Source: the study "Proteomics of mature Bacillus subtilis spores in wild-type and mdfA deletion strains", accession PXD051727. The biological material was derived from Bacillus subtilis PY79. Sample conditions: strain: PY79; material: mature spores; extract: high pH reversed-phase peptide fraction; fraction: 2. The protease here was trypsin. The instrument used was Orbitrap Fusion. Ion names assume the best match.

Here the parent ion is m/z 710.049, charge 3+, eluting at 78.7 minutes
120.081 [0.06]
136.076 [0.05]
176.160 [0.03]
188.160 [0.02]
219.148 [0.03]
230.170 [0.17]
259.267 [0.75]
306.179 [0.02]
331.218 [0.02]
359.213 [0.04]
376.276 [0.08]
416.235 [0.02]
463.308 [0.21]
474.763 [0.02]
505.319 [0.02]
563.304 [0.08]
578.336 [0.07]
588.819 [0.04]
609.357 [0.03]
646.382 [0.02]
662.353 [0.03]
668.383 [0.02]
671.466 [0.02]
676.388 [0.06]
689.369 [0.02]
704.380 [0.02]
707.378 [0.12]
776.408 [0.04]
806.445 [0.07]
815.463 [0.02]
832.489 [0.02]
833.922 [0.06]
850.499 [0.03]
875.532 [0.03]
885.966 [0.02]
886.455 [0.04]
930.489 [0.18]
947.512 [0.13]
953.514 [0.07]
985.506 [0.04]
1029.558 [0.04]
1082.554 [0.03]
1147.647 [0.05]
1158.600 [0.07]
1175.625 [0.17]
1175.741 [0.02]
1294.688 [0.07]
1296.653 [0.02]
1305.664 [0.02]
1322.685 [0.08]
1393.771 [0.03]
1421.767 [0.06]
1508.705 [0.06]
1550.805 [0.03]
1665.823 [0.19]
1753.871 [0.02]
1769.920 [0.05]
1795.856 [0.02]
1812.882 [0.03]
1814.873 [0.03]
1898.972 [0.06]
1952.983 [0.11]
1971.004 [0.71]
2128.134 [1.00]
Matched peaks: 376.28 = y1; 463.31 = y2; 578.34 = y3; 707.38 = y4; 806.45 = y5; 953.51 = y6; 1082.55 = y7; 1296.65 = y9; 1769.92 = y13; 359.21 = b1; 416.24 = b2; 563.30 = b3; 676.39 = b4; 832.49 = b5; 947.51 = b6; 1175.63 = b8; 1322.69 = b9; 1421.77 = b10; 1550.81 = b11; 1665.82 = b12; 689.37 = y4-H2O; 815.46 = b5-NH3; 930.49 = b6-NH3; 1029.56 = b7-NH3; 1158.60 = b8-NH3; 1305.66 = b9-NH3; 331.22 = a1; 1393.77 = a10; 704.38 = parent-NH3 3+; 2128.13 = parent; 120.08 = F immonium; 230.17 = cleaved tag
Ranking:
- (+229.16)-EGFIRDVEFVEDSK(+229.16)	confident, 99%
Modifications: a TMT 6/10/11-plex tag on the N-terminus and a TMT 6/10/11-plex tag on K14
Elemental formula: C90[13C]8H152N20[15N]2O30
Calculated mass: 2127.1254 Da
Bonds covered: 13 of 13
Protein: Small ribosomal subunit protein uS8 (rpsH, P12879)
Location: 43-56
Organism: Bacillus subtilis
Observed mass: 2127.125 Da
Order not fixed by the main ion series: none